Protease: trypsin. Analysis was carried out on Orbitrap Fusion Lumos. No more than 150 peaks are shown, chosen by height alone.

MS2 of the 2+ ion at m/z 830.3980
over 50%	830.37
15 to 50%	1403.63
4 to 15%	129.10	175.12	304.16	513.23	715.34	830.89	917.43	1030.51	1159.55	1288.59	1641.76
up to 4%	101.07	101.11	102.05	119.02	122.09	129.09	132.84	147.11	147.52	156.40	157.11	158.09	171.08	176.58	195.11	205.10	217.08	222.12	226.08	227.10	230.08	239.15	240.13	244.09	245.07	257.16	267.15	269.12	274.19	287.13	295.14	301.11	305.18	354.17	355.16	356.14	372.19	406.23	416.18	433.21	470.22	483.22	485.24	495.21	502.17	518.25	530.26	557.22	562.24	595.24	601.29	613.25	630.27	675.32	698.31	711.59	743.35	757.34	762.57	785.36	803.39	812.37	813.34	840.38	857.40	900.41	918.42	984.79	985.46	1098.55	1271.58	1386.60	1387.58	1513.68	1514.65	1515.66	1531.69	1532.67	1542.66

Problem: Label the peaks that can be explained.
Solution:
101.07	Q immonium
101.11	a1
102.05	E immonium
157.11	y1-H2O
158.09	y1-NH3
175.12	y1
239.15	b2-H2O
240.13	b2-NH3
244.09	internal QD
257.16	b2
287.13	y2-NH3
304.16	y2
354.17	b3-H2O
355.16	b3-NH3
372.19	b3
416.18	y3-NH3
433.21	y3
483.22	b4-H2O
502.17	internal QDEE
562.24	y4
613.25	b5-NH3
630.27	b5
675.32	y5
743.35	b6
757.34	y12-H2O++
785.36	y6-H2O
803.39	y6
840.38	b7-NH3
857.40	b7
900.41	y7-NH3
917.43	y7
985.46	b8
1030.51	y8
1098.55	b9
1159.55	y9
1271.58	y10-NH3
1288.59	y10
1386.60	y11-NH3
1403.63	y11
1513.68	y12-H2O
1514.65	y12-NH3
1515.66	y12-NH3 isotope
1531.69	y12

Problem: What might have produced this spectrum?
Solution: KQDEEINQIEEER [0.99]